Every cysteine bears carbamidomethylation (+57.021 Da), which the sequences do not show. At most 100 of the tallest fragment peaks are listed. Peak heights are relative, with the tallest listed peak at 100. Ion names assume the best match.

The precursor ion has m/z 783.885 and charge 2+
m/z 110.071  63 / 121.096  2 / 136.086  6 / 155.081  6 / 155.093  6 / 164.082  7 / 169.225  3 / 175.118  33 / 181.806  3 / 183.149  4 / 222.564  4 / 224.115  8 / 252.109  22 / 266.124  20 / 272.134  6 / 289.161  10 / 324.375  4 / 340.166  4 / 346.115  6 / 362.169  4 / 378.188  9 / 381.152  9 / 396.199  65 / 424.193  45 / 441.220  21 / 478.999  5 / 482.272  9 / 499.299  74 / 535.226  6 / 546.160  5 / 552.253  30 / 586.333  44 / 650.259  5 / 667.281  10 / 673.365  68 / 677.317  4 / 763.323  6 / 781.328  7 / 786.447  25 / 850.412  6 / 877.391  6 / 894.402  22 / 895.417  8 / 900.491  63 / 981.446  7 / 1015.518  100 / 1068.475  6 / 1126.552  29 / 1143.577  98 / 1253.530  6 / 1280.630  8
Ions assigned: 175.118 y1; 289.161 y2; 499.299 y4; 586.333 y5; 673.365 y6; 786.447 y7; 900.491 y8; 1015.518 y9; 1143.577 y10; 1280.630 y11; 424.193 b4; 552.253 b5; 667.281 b6; 781.328 b7; 894.402 b8; 981.446 b9; 1068.475 b10; 272.134 y2-NH3; 482.272 y4-NH3; 1126.552 y10-NH3; 155.081 b2-H2O; 535.226 b5-NH3; 650.259 b6-NH3; 763.323 b7-H2O; 877.391 b8-NH3; 396.199 a4; 224.115 int(NH-CO); 252.109 int(NH); 266.124 int(HQ); 381.152 int(HQD); 110.071 immonium H
Candidates, best first:
1. ATNHQDNLSSPLNR: very high
Modifications: none | Formula: C63H103N23O24 | Calculated monoisotopic mass: 1565.7546 Da | Matched intensity: 89% | Bonds covered: 10 of 13 | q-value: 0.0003 | Precursor neutral mass: 1565.755 Da | Order not fixed by the main ion series: A1-N3, P11-L12

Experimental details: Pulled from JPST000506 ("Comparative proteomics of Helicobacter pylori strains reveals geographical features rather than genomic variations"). The sample: organism: Helicobacter pylori. The protease here was trypsin.